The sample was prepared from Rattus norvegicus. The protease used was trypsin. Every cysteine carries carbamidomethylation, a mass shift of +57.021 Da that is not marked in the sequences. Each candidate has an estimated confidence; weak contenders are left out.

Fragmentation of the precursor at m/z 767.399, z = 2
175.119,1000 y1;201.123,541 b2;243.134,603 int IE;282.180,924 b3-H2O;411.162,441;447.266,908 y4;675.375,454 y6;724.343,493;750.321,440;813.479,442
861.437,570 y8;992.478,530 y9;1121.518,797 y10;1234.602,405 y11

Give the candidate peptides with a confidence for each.
LSVIEMADLDGSKR (99%)